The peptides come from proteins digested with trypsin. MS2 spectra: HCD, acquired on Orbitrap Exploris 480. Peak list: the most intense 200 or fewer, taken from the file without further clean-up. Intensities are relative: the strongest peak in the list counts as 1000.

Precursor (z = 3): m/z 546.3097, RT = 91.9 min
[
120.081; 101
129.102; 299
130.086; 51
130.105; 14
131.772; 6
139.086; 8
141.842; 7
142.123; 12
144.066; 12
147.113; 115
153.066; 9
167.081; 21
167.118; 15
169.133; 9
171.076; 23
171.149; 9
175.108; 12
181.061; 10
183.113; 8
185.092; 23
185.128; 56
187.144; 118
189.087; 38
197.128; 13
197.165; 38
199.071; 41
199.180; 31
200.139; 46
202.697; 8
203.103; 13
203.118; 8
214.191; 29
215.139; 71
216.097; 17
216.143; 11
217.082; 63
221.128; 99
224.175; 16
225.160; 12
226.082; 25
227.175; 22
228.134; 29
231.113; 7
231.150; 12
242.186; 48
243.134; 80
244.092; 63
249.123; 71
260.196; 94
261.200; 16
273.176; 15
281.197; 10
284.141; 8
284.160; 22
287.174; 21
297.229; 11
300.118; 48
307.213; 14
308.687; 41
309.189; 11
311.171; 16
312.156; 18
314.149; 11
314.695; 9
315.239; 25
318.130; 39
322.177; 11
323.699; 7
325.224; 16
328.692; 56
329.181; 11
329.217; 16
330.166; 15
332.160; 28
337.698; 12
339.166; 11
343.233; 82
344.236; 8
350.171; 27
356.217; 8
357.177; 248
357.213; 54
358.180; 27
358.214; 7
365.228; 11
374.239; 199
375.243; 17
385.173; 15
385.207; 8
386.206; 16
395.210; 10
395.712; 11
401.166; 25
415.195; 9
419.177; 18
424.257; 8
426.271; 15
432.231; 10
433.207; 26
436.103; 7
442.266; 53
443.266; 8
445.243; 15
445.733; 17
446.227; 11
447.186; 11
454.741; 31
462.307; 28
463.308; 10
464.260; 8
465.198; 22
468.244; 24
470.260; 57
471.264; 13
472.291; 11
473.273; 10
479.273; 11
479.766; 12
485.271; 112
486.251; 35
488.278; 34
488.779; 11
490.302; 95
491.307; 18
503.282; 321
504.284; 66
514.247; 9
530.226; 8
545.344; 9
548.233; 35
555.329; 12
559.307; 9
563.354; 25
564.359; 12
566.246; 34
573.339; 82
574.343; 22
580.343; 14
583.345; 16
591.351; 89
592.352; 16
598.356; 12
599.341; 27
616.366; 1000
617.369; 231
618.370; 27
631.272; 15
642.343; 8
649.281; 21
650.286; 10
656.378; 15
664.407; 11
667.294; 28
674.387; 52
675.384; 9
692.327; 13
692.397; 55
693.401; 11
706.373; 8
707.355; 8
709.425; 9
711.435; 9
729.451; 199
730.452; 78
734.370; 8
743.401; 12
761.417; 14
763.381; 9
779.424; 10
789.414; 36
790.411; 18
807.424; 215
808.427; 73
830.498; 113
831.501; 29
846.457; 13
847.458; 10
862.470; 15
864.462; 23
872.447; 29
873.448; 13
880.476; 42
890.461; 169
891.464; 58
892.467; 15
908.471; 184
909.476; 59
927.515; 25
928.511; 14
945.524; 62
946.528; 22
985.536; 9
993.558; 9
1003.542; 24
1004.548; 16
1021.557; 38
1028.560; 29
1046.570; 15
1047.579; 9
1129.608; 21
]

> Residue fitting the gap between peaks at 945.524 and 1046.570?
Difference 101.046, in line with threonine (T) (residue mass 101.048).

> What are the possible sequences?
KITFTTDTILENLK
How sure: high, 99%
Next best: none

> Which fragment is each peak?
120.081	imm. F
129.102	y1-H2O
130.086	y1-NH3
130.105	y1-H2O+i
147.113	y1
175.108	internal-TT-CO
185.092	internal-TT-H2O
187.144	internal-IT-CO
189.087	internal-TD-CO
197.128	internal-IT-H2O
199.071	internal-TD-H2O
199.180	internal-IL-CO
200.139	internal-NL-CO
203.103	internal-TT
214.191	a2
215.139	internal-IT
216.097	internal-EN-CO
216.143	internal-IT+i
217.082	internal-TD
221.128	internal-TF-CO
224.175	b2-H2O
225.160	b2-NH3
226.082	internal-EN-H2O
227.175	internal-IL
228.134	internal-NL
231.113	internal-TF-H2O
242.186	b2
243.134	internal-LE
244.092	internal-EN
249.123	internal-TF
260.196	y2
261.200	y2+i
287.174	b5-H2O^2
300.118	internal-TTD-H2O
308.687	y5^2
309.189	y5^2+i
312.156	internal-DTI-H2O
315.239	a3
318.130	internal-TTD
325.224	b3-H2O
330.166	internal-DTI
332.160	internal-TFT-H2O
337.698	b6-H2O^2
339.166	internal-LEN-H2O
343.233	b3
344.236	b3+i
350.171	internal-TFT
356.217	internal-ILE
357.177	internal-LEN
357.213	y3-NH3
358.180	internal-LEN+i
358.214	y3-NH3+i
365.228	y6^2
374.239	y3
375.243	y3+i
395.210	b7-H2O^2
419.177	internal-TTDT
432.231	y11^3
445.733	b8-H2O^2
446.227	b8-NH3^2
454.741	b8^2
462.307	a4
463.308	a4+i
464.260	y8-H2O^2
465.198	internal-FTTD
470.260	internal-ILEN
471.264	internal-ILEN+i
472.291	b4-H2O
485.271	y4-H2O
486.251	y4-NH3
490.302	b4
491.307	b4+i
503.282	y4
504.284	y4+i
559.307	b10-NH3^2
563.354	a5
564.359	a5+i
573.339	b5-H2O
574.343	b5-H2O+i
591.351	b5
592.352	b5+i
598.356	y5-H2O
599.341	y5-NH3
616.366	y5
617.369	y5+i
618.370	y5+2i
664.407	a6
674.387	b6-H2O
692.397	b6
693.401	b6+i
711.435	y6-H2O
729.451	y6
730.452	y6+i
779.424	a7
789.414	b7-H2O
790.411	b7-H2O+i
807.424	b7
808.427	b7+i
830.498	y7
831.501	y7+i
880.476	a8
890.461	b8-H2O
891.464	b8-H2O+i
892.467	b8-H2O+2i
908.471	b8
909.476	b8+i
927.515	y8-H2O
928.511	y8-H2O+i
945.524	y8
946.528	y8+i
993.558	a9
1003.542	b9-H2O
1004.548	b9-H2O+i
1021.557	b9
1028.560	y9-H2O
1046.570	y9
1047.579	y9+i
1129.608	y10-H2O